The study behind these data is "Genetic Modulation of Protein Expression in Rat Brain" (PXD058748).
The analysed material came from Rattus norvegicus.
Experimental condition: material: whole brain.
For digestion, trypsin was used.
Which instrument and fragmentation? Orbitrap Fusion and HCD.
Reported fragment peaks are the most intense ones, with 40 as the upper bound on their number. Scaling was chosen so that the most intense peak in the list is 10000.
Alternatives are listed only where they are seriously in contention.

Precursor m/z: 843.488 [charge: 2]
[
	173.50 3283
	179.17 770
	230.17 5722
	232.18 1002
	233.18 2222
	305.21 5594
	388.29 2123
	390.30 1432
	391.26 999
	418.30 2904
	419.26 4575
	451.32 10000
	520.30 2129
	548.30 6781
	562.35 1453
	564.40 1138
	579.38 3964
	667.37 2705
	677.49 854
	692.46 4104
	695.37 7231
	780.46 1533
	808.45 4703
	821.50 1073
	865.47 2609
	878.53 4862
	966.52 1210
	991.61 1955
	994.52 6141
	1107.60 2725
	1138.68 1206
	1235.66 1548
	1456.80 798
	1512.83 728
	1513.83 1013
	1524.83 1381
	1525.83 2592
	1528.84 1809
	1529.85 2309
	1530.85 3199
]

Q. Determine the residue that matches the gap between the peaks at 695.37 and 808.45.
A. The gap is 113.08, which matches leucine or isoleucine (L/I), residue mass 113.08.

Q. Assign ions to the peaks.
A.
451.32 y1
579.38 y2
692.46 y3
821.50 y4
878.53 y5
991.61 y6
1138.68 y7
419.26 b1
548.30 b2
695.37 b3
808.45 b4
865.47 b5
994.52 b6
1107.60 b7
1235.66 b8
562.35 y2-NH3
391.26 a1
520.30 a2
667.37 a3
780.46 a4
966.52 a6
305.21 tag ion

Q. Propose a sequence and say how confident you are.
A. (tmtpro)-NEFLGELQK(tmtpro) 0.99

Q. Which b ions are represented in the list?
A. b1, b2, b3, b4, b5, b6, b7 and b8.

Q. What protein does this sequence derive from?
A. Septin-11 (Septin11, B3GNI6), residues 328 to 336; it is shared, with other genes numbering 1.

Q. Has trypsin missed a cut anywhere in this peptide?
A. No.

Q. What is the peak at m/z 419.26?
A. mz=419.26; ion=b1; description=the first residue (N), charge 1+